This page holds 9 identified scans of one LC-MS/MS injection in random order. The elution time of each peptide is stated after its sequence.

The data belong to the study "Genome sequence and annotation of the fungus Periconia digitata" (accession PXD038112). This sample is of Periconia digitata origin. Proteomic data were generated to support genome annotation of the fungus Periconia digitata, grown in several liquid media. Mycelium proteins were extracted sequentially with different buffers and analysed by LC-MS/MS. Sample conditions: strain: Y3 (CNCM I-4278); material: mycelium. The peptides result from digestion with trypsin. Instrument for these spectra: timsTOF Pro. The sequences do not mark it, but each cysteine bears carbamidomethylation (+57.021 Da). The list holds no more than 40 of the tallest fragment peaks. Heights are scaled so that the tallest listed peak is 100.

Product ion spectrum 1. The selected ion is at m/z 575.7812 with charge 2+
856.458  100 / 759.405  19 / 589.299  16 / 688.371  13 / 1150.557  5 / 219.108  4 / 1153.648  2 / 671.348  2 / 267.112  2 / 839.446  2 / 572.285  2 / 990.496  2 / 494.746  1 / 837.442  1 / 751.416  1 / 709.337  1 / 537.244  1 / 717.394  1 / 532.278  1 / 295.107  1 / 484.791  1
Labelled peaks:
532.28: y4
589.30: y5 +G
688.37: y6 +V
759.41: y7 +A
856.46: y8 +P
295.11: b2 +YM
671.35: y6-NH3
267.11: a2
1150.56: precursor
Proposed peptides:
#1 YMPAVGDNKR	0.99
Retention time: 9.9 min

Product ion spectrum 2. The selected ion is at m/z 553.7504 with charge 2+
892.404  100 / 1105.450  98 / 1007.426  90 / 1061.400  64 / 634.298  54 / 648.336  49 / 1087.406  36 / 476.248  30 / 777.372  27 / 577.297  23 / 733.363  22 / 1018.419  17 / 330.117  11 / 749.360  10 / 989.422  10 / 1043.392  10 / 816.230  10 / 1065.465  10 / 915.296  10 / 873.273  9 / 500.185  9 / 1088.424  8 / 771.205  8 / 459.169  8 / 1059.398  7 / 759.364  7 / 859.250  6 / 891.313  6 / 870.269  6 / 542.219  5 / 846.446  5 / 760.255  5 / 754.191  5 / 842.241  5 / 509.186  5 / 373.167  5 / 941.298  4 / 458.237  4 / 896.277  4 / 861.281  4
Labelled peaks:
476.25: y4
577.30: y5 +T
648.34: y6 +A
777.37: y7 +E
892.40: y8 +D
1007.43: y9 +D
459.17: b4
458.24: y4-H2O
759.36: y7-H2O
989.42: y9-H2O
Proposed peptides:
#1 VDDEATPTMK	0.99
Retention time: 11.4 min

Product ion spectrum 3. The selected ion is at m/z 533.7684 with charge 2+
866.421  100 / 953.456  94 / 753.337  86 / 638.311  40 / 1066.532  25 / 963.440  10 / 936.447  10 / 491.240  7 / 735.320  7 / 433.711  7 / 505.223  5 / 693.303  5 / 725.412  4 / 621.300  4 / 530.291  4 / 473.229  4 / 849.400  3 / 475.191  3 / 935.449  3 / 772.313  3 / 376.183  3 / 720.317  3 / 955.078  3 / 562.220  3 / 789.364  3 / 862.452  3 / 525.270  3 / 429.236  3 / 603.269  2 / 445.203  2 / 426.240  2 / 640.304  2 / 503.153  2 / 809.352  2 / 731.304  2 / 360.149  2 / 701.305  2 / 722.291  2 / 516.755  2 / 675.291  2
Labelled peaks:
491.24: y4
638.31: y5 +F
753.34: y6 +D
866.42: y7 +L
433.71: y7++
953.46: y8 +S
429.24: b4
473.23: y4-H2O
621.30: y5-NH3
735.32: y6-H2O
849.40: y7-NH3
935.45: y8-H2O
936.45: y8-NH3
525.27: precursor-NH3++
1066.53: precursor
376.18: LDF internal
505.22: LDFE internal
Proposed peptides:
#1 LSLDFETNK	0.99
Retention time: 27.1 min

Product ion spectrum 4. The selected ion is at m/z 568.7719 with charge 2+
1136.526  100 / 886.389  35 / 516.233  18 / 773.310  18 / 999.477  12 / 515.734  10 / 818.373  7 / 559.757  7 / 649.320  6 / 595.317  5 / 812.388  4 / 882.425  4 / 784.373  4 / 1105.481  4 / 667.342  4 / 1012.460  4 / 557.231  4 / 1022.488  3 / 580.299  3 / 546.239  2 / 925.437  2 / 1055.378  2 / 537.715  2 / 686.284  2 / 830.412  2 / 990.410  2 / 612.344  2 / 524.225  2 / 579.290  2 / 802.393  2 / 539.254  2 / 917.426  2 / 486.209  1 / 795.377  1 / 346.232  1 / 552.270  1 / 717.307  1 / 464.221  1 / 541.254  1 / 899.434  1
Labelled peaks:
557.23: y4
686.28: y5 +E
773.31: y6 +S
886.39: y7 +I
999.48: y8 +L
580.30: b5
667.34: b6 +S
830.41: b7 +Y
649.32: b6-H2O
812.39: b7-H2O
Proposed peptides:
#1 HLISESYCK	0.99
Retention time: 10.5 min

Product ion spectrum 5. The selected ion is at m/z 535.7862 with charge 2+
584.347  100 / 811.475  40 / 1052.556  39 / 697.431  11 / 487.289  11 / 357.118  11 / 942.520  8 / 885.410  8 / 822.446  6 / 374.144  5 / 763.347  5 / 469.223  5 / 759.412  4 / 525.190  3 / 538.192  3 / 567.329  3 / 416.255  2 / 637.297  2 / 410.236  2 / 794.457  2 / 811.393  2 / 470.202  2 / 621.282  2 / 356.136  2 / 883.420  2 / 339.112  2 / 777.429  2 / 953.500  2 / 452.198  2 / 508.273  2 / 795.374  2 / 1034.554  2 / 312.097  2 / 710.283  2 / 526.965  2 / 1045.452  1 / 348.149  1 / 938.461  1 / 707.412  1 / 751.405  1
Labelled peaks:
416.26: y3 +LQR
487.29: y4 +A
584.35: y5 +P
697.43: y6 +L
811.48: y7 +N
942.52: y8 +M
374.14: b3 +QMN
567.33: y5-NH3
794.46: y7-NH3
356.14: b3-H2O
357.12: b3-NH3
469.22: b4-H2O
470.20: b4-NH3
637.30: b6-H2O
410.24: PALQ internal
Proposed peptides:
#1 QMNLPALQR	0.99
Retention time: 23.8 min

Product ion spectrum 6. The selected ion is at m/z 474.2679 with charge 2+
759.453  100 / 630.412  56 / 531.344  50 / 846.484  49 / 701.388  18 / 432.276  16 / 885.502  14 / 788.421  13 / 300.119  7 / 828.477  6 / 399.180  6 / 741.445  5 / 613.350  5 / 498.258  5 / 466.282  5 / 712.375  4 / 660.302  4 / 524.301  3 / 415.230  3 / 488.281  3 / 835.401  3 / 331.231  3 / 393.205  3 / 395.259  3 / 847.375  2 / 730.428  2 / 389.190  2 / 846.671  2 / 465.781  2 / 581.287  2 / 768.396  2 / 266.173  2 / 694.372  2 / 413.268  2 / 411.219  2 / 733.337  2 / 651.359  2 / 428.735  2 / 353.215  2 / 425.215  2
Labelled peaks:
331.23: y3 +IAK
432.28: y4 +T
531.34: y5 +V
266.17: y5++
630.41: y6 +V
759.45: y7 +E
846.48: y8 +S
741.45: y7-H2O
828.48: y8-H2O
415.23: y8-NH3++
300.12: b3-H2O
399.18: b4-H2O
712.38: b7-H2O
413.27: VVTI internal
Proposed peptides:
#1 TSEVVTIAK	0.99
Retention time: 13.8 min

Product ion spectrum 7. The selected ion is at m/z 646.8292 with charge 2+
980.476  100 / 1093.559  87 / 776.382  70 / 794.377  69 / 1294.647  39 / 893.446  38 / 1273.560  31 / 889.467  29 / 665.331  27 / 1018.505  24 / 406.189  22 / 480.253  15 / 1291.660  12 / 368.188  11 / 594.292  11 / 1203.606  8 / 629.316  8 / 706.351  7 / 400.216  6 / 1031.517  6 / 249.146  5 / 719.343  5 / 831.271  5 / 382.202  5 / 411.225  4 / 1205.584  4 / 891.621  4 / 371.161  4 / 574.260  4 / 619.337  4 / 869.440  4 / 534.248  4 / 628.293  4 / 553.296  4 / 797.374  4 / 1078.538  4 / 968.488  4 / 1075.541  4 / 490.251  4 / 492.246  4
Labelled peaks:
480.25: y4
594.29: y5 +N
665.33: y6 +A
794.38: y7 +E
893.45: y8 +V
980.48: y9 +S
1093.56: y10 +I
400.22: b4
1075.54: y10-H2O
1203.61: y11-H2O
382.20: b4-H2O
Proposed peptides:
#1 AQISVEANGFTR	0.99
Retention time: 21.4 min

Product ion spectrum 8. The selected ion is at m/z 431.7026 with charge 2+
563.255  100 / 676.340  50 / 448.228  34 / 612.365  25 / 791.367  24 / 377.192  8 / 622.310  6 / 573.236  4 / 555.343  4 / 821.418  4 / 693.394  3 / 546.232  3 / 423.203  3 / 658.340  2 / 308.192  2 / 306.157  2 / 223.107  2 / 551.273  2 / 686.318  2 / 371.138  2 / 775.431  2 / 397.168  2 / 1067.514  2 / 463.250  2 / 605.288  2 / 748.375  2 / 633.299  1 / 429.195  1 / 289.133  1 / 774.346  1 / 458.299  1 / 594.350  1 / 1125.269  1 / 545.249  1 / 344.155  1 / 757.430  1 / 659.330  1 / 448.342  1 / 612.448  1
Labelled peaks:
306.16: y2 +MR
377.19: y3 +A
448.23: y4 +A
563.26: y5 +D
676.34: y6 +I
791.37: y7 +D
289.13: y2-NH3
545.25: y5-H2O
546.23: y5-NH3
774.35: y7-NH3
397.17: b4-H2O
Proposed peptides:
#1 ADIDAAMR	0.99
Retention time: 13.6 min

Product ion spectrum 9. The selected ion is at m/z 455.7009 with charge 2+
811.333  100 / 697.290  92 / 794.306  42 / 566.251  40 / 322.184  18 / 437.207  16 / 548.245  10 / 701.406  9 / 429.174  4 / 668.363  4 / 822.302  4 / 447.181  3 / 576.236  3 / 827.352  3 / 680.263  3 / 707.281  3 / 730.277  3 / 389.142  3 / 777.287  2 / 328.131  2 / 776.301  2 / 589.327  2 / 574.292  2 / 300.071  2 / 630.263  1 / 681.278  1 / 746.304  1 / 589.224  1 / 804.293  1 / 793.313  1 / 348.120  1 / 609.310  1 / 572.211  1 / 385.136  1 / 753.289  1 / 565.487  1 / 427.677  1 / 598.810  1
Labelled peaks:
322.18: y2 +FR
437.21: y3 +D
566.25: y4 +E
697.29: y5 +M
811.33: y6 +N
589.22: b5
548.25: y4-H2O
680.26: y5-NH3
794.31: y6-NH3
328.13: b3-NH3
Proposed peptides:
#1 VNMEDFR	0.99
Retention time: 18.2 min